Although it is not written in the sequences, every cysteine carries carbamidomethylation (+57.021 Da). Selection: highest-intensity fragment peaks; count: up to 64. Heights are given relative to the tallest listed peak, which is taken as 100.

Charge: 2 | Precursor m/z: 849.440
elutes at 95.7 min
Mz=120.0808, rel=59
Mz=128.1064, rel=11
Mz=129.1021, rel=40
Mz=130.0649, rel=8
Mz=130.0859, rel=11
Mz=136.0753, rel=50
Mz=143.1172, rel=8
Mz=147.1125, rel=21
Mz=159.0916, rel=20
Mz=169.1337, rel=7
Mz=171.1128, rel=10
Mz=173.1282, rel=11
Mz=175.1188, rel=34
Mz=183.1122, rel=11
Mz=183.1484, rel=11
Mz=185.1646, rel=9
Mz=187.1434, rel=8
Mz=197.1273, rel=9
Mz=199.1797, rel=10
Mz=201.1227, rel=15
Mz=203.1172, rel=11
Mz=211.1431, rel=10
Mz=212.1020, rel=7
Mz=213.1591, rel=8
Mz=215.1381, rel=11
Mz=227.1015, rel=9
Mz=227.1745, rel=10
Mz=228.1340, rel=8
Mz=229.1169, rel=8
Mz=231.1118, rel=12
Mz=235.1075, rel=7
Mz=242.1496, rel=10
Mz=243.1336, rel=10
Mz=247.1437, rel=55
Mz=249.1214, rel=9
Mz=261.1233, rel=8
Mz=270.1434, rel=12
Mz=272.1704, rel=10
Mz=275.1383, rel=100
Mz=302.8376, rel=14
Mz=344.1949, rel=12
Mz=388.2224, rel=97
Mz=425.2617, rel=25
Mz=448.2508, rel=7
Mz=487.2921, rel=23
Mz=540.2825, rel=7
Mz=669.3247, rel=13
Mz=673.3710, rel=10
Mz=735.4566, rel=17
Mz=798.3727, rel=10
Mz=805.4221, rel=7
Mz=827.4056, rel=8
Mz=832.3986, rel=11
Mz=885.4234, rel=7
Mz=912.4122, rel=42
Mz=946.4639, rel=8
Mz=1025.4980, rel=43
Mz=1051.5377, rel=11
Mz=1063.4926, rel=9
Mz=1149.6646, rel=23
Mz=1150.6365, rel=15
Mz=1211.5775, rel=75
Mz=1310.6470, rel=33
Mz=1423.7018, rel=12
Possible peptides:
* (+26)-TFLVWINEEDHLR [moderate, 80%]
* other [very weak, 20%]
Observed mass: 1696.865 Da
Fragment annotation: 120.0808 (imm F), 159.0916 (imm W), 175.1188 (y1), 185.1646 (int LV-CO), 213.1591 (int LV), 228.1340 (int IN), 247.1437 (a2), 275.1383 (b2), 388.2224 (b3), 425.2617 (y3), 487.2921 (b4), 540.2825 (y4), 669.3247 (y5), 673.3710 (b5), 798.3727 (y6), 912.4122 (y7), 1025.4980 (y8), 1211.5775 (y9), 1310.6470 (y10)

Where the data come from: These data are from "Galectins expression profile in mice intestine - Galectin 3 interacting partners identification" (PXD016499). Sample: Mus musculus. Conditions of this sample: strain: C57BL/6; material: jejunum enterocytes. Enzyme used for proteolysis: trypsin. Ion dissociation was performed by HCD.